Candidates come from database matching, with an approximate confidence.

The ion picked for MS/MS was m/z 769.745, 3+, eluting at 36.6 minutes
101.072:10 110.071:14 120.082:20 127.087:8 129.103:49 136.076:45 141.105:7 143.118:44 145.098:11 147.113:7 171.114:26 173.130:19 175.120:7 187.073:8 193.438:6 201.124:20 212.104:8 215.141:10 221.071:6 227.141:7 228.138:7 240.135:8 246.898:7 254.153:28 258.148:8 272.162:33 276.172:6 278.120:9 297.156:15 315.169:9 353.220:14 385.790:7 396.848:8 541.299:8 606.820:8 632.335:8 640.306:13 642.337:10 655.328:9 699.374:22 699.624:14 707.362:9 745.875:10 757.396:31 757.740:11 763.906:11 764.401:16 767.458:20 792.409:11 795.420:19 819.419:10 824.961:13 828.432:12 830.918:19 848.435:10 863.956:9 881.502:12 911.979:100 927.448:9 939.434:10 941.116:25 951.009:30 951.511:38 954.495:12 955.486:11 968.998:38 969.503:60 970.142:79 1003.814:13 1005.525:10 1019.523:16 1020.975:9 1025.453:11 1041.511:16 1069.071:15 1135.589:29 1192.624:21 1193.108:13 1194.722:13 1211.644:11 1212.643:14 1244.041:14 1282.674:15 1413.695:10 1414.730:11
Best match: GITVNPAQLMAGISHAAWREGK
Confidence: almost certain
Calculated mass: 2306.1954 Da | Bonds covered: 10 of 21 | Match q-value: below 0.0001 | From protein: Glucose-6-phosphate isomerase (pgi, A0A8S0XBH7) | Species: Acididesulfobacillus acetoxydans | Residues whose order the peaks leave open: G1-I2, P6-Q8, G12-S14, H15-G21
Assigned peaks: 911.98: y17^2; 969.50: y18^2+i; 129.10: y1-H2O; 143.12: a2; 969.00: y18^2; 272.16: b3; 1135.59: b12-H2O; 254.15: b3-H2O; 171.11: b2; 764.40: b8-NH3; 1069.07: y20^2; 297.16: internal-PAQ; 1282.67: y12; 353.22: b4-H2O; 110.07: immonium H; 1212.64: y11+i; 954.50: y8; 763.91: y14^2; 1211.64: y11; 819.42: y15-NH3^2; 1413.70: y13; 101.07: immonium Q; 707.36: y13^2; 315.17: y3-H2O; 240.14: internal-GIS-H2O; 258.15: internal-GIS; 147.11: y1

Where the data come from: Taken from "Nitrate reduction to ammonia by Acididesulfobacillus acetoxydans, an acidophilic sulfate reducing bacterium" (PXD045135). The biological source of the sample is Acididesulfobacillus acetoxydans. Experimental condition: strain: DSM 29876; material: cells; medium: anoxic basal medium with glycerol and yeast extract; time: mid-exponential phase; treatment: nitrate as electron acceptor (20 mM nitrate). The protease here was trypsin. Measured on Orbitrap Exploris 480 (HCD).